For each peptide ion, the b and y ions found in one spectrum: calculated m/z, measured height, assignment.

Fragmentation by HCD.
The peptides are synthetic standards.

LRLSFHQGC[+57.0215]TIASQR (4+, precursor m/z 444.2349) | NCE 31
```
175.119 = 22% y_1
195.608 = 1% y_3²⁺
231.127 = 1% y_4²⁺
303.178 = 6% y_2
377.722 = 3% b_6²⁺
390.210 = 27% y_3
441.751 = 16% b_7²⁺
461.247 = 100% y_4
462.243 = 21% b_12³⁺
470.262 = 29% b_8²⁺
550.277 = 24% b_9²⁺
574.331 = 6% y_5
600.801 = 15% b_10²⁺
617.377 = 6% b_5
754.436 = 11% b_6
```

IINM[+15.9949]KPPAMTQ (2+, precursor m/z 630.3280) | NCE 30
```
147.076 = 100% y_1
227.175 = 29% b_2
248.124 = 57% y_2
341.218 = 14% b_3
379.165 = 4% y_3
405.731 = 2% b_7²⁺
441.249 = 3% b_8²⁺
488.254 = 6% b_4
506.770 = 2% b_9²⁺
517.244 = 14% y_9²⁺
547.254 = 5% y_5
557.293 = 5% b_10²⁺
573.786 = 6% y_10²⁺
616.349 = 5% b_5
644.307 = 59% y_6
772.402 = 17% y_7
881.491 = 5% b_8
919.438 = 11% y_8
1012.532 = 13% b_9
1033.480 = 39% y_9
1146.565 = 3% y_10
```

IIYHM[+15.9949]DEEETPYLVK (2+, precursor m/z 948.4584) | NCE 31
```
147.113 = 76% y_1
227.175 = 44% b_2
246.181 = 78% y_2
359.265 = 39% y_3
425.239 = 6% y_7²⁺
522.329 = 9% y_4
524.226 = 6% b_8²⁺
527.298 = 38% b_4
588.747 = 10% b_9²⁺
619.381 = 100% y_5
639.271 = 18% b_10²⁺
674.333 = 12% b_5
687.798 = 13% b_11²⁺
720.429 = 25% y_6
753.843 = 68% y_12²⁺
769.329 = 8% b_12²⁺
789.360 = 10% b_6
835.374 = 49% y_13²⁺
891.916 = 6% y_14²⁺
918.403 = 13% b_7
978.514 = 20% y_8
1047.445 = 20% b_8
1107.557 = 16% y_9
1176.488 = 34% b_9
1222.584 = 51% y_10
1277.535 = 49% b_10
1369.619 = 36% y_11
1506.678 = 14% y_12
1537.651 = 17% b_12
```

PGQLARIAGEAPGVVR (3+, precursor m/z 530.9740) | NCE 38
```
155.081 = 35% b_2
175.119 = 63% y_1
264.169 = 14% y_5²⁺
274.187 = 5% y_2
283.140 = 27% b_3
312.185 = 6% b_6²⁺
430.277 = 10% y_4
497.277 = 7% b_10²⁺
527.330 = 25% y_5
598.367 = 22% y_6
654.891 = 25% y_13²⁺
718.920 = 24% y_14²⁺
747.431 = 100% y_15²⁺
784.431 = 12% y_8
855.468 = 11% y_9
968.552 = 5% y_10
993.548 = 5% b_10
```

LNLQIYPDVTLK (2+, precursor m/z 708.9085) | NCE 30
```
147.113 = 35% y_1
228.134 = 100% b_2
260.197 = 8% y_2
341.218 = 37% b_3
361.245 = 9% y_3
460.313 = 7% y_4
469.277 = 29% b_4
575.340 = 6% y_5
595.345 = 10% y_10²⁺
672.393 = 60% y_6
835.456 = 78% y_7
948.540 = 55% y_8
957.504 = 13% b_8
1076.599 = 24% y_9
1189.683 = 15% y_10
```

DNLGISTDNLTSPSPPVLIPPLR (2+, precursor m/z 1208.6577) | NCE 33
```
175.119 = 4% y_1
230.077 = 8% b_2
343.161 = 5% b_3
385.256 = 3% y_3
400.183 = 15% b_4
482.309 = 100% y_4
513.267 = 3% b_5
595.393 = 6% y_5
600.299 = 2% b_6
701.346 = 2% b_7
708.477 = 5% y_6
807.545 = 1% y_7
816.373 = 2% b_8
904.598 = 1% y_8
930.416 = 1% b_9
1001.651 = 14% y_9
1043.500 = 3% b_10
1088.683 = 3% y_10
1185.735 = 33% y_11
1272.767 = 18% y_12
1373.815 = 19% y_13
1486.899 = 4% y_14
1600.942 = 3% y_15
1715.969 = 2% y_16
1817.017 = 1% y_17
1904.049 = 3% y_18
```

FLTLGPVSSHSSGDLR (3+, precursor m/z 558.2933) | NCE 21
```
175.119 = 2% y_1
261.160 = 21% b_2
288.203 = 8% y_2
362.207 = 8% b_3
473.223 = 1% y_9²⁺
475.292 = 1% b_4
532.313 = 1% b_5
547.283 = 1% y_5
571.283 = 15% y_11²⁺
599.794 = 47% y_12²⁺
634.315 = 1% y_6
656.336 = 21% y_13²⁺
693.338 = 2% b_14²⁺
706.860 = 100% y_14²⁺
763.402 = 5% y_15²⁺
902.498 = 1% b_9
```

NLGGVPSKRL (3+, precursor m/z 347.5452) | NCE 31
```
132.102 = 2% y_1
228.134 = 8% b_2
288.203 = 8% y_2
300.695 = 71% y_5²⁺
407.251 = 7% y_8²⁺
416.298 = 21% y_3
503.330 = 55% y_4
600.383 = 100% y_5
756.473 = 2% y_7
813.494 = 5% y_8
```

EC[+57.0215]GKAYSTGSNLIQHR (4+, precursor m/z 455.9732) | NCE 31
```
175.119 = 24% y_1
277.164 = 3% y_4²⁺
290.081 = 6% b_2
312.178 = 25% y_2
333.706 = 9% y_5²⁺
390.727 = 11% y_6²⁺
434.243 = 13% y_7²⁺
440.236 = 100% y_3
462.754 = 35% y_8²⁺
511.271 = 9% y_14³⁺
513.278 = 24% y_9²⁺
553.320 = 60% y_4
556.794 = 24% y_10²⁺
564.614 = 4% y_15³⁺
638.326 = 5% y_11²⁺
666.405 = 19% y_5
780.448 = 8% y_6
867.480 = 4% y_7
924.501 = 6% y_8
1155.474 = 4% b_11
```

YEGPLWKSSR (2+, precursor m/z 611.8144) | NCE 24
```
175.119 = 4% y_1
293.113 = 16% b_2
349.183 = 11% y_3
350.135 = 3% b_3
437.251 = 15% y_7²⁺
465.761 = 100% y_8²⁺
477.278 = 16% y_4
530.283 = 17% y_9²⁺
560.271 = 3% b_5
663.357 = 11% y_5
873.494 = 9% y_7
930.516 = 33% y_8
```

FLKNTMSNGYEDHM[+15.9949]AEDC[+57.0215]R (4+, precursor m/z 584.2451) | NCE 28
```
175.119 = 3% y_1
261.160 = 17% b_2
290.113 = 2% y_4²⁺
302.676 = 7% b_5²⁺
335.150 = 81% y_2
368.197 = 6% b_6²⁺
411.713 = 3% b_7²⁺
450.177 = 10% y_3
467.679 = 17% y_7²⁺
497.245 = 6% b_9²⁺
503.298 = 6% b_4
504.854 = 2% y_12³⁺
525.192 = 18% y_8²⁺
579.219 = 9% y_4
589.714 = 46% y_9²⁺
604.345 = 54% b_5
650.256 = 28% y_5
671.245 = 32% y_10²⁺
691.940 = 30% y_17³⁺
699.756 = 69% y_11²⁺
729.635 = 8% y_18³⁺
735.386 = 16% b_6
756.778 = 50% y_12²⁺
797.292 = 15% y_6
800.294 = 100% y_13²⁺
822.418 = 7% b_7
934.351 = 7% y_7
973.359 = 6% y_16²⁺
993.482 = 3% b_9
1049.378 = 3% y_8
1178.420 = 3% y_9
```